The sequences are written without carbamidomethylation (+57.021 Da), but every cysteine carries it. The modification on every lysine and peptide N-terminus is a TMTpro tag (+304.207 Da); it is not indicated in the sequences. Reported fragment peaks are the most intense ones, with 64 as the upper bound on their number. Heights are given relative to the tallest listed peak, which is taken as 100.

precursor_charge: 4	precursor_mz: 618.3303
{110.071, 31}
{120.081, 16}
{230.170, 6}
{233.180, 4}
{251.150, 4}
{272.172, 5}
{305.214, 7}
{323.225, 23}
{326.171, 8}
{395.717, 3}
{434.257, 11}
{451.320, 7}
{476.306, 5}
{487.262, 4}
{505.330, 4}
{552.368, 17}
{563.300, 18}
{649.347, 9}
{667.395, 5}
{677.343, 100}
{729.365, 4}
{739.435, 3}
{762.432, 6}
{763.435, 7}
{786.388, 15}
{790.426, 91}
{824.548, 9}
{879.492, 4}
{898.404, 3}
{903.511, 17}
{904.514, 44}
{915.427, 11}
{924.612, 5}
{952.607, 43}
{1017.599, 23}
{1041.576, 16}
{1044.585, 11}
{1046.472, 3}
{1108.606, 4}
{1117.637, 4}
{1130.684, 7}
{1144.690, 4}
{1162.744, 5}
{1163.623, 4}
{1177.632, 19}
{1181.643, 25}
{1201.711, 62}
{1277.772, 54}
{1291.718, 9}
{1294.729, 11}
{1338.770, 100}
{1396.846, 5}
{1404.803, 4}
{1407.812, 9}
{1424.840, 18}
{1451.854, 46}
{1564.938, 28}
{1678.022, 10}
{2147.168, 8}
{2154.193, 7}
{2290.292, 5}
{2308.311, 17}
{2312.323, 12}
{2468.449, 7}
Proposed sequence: SKQPLDFMEGNQNTPR
Chance of being right: 99%
Mass error: -0.4 ppm
Matched intensity: 20%
Bonds covered: 10 of 15
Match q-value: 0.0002
Species: Rattus norvegicus
Stretches of unproven order: S1-K2, P4-L5, N11-Q12, N13-T14, P15-R16
Annotation:
y2+: 272.172
y4+: 487.262
y6+: 729.365
y7+: 786.388
y8+: 915.427
y9+: 1046.472
b2+: 824.548
b3+: 952.607
b5+: 1162.744
b6+: 1277.772
b7+: 1424.840
y8-NH3+: 898.404
b7-NH3+: 1407.812
a3+: 924.612
a7+: 1396.846
F immonium: 120.081
intact tag: 305.214

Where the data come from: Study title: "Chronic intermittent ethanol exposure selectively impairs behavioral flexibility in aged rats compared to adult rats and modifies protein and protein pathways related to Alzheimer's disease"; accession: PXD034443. The biological source of the sample is Rattus norvegicus. Conditions of this sample: material: hippocampus; time: aged (70 weeks old at start); tmt mix: ethanol gavage and water gavage rats; fraction: 7. Protease for the digest: trypsin. The instrument was Q Exactive HF.